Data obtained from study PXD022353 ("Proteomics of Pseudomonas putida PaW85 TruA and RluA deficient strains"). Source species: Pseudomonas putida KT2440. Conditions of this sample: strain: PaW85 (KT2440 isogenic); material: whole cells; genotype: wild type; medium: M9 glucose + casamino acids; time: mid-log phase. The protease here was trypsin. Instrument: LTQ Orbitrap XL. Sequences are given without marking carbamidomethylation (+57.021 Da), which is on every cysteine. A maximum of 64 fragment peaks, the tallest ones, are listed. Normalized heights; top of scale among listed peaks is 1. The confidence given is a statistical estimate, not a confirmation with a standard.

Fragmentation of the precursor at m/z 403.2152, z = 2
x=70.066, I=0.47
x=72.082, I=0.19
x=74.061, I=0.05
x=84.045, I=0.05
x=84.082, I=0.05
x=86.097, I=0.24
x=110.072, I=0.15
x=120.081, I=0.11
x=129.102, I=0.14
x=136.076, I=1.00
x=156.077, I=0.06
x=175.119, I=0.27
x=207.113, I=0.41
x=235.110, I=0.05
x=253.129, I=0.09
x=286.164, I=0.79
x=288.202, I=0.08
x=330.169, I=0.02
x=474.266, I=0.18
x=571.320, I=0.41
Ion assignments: 70.066 (P immonium), 84.045 (E-H2O immonium), 86.097 (L/I immonium), 136.076 (Y immonium), 175.119 (y1), 207.113 (a2), 235.110 (b2), 286.164 (y5++), 288.202 (y2), 474.266 (y4), 571.320 (y5)
Candidate peptides:
- YAPGELR - 0.95
PTMs: none | Chemical formula: C36H56N10O11 | Mass error: +3.5 ppm | Organism: Pseudomonas putida | Precursor neutral mass: 804.416 Da | Order taken from the database: Y1-A2, G4-E5